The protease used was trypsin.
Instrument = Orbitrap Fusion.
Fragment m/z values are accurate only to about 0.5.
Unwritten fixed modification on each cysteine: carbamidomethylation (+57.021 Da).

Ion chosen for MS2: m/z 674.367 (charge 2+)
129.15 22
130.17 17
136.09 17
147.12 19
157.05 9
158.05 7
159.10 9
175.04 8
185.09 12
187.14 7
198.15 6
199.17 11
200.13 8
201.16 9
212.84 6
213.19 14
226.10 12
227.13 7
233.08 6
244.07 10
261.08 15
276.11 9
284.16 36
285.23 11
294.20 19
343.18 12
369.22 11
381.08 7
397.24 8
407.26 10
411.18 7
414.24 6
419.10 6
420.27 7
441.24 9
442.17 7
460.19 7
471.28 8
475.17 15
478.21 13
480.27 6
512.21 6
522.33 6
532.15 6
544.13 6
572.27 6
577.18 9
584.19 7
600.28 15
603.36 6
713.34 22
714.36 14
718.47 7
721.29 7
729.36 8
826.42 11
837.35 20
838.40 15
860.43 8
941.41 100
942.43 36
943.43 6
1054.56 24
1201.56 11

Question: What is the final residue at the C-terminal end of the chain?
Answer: K = lysine.

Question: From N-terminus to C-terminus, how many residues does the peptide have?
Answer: Length: 11 residues.

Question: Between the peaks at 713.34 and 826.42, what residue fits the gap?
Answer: The peaks are 113.08 apart, matching leucine or isoleucine (L/I) with residue mass 113.08.

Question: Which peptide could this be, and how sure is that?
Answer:
1) GREQELIDIFK (very strong)

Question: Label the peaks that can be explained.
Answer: b8 941.41 | b8 iso1 942.43 | b9 1054.56 | b6 713.34 | y1-H2O 129.15 | y1 147.12 | y2 294.20 | b5 600.28 | b3 343.18 | b7 826.42 | b10 1201.56 | y3 407.26 | y2-H2O 276.11 | b4 471.28 | y7-NH3 860.43 | y4 522.33 | a5 572.27

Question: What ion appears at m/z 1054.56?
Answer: Assignment for m/z 1054.56: b9, i.e. the first 9 residues (GREQELIDI), charge 1+.